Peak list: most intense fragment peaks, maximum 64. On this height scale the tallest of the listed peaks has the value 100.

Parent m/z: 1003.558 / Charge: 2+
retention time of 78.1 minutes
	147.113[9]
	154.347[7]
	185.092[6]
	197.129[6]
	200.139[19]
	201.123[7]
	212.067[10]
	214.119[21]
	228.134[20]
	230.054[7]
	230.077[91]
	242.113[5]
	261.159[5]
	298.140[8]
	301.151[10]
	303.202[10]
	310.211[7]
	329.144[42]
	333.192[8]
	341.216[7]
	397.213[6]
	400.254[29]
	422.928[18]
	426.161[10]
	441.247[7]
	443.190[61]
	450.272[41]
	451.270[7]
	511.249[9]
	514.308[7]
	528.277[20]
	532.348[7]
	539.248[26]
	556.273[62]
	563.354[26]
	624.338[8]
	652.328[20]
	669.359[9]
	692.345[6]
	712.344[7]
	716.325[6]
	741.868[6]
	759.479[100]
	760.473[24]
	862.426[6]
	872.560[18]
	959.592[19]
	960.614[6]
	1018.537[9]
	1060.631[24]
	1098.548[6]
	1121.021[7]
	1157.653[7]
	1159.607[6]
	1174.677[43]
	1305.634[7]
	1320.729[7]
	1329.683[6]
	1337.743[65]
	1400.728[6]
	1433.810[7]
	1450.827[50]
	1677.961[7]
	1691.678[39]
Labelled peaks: 147.113: y(1), 303.202: y(3), 450.272: y(4), 563.354: y(5), 759.479: y(7), 872.560: y(8), 959.592: y(9), 1060.631: y(10), 1174.677: y(11), 1337.743: y(12), 1450.827: y(13), 1677.961: y(15), 230.077: b(2), 329.144: b(3), 443.190: b(4), 556.273: b(5), 669.359: b(6), 1157.653: y(11)-NH3, 1320.729: y(12)-NH3, 1433.810: y(13)-NH3, 212.067: b(2)-H2O, 426.161: b(4)-NH3, 539.248: b(5)-NH3, 652.328: b(6)-NH3, 301.151: a(3), 528.277: a(5), 197.129: PV internal, 200.139: NI-CO internal, 201.123: SL internal, 214.119: NV internal, 228.134: NI internal, 261.159: IF internal, 310.211: LPV internal, 341.216: NII internal, 441.247: NVNI internal
Call: DNVNIIYNTSLPVIFGVK - 0.99
Mods: none | Explained intensity: 76% | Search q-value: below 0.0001 | Protein's organism: Drosophila melanogaster | Residues whose order the peaks leave open: D1-N2, P12-V13, G16-V17

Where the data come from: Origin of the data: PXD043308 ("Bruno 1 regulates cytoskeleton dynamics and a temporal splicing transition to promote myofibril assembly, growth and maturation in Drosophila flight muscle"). Source species: Drosophila melanogaster. The sample: material: flight muscle. enzyme=trypsin. The instrument in this experiment was Q Exactive HF; ions were fragmented by HCD.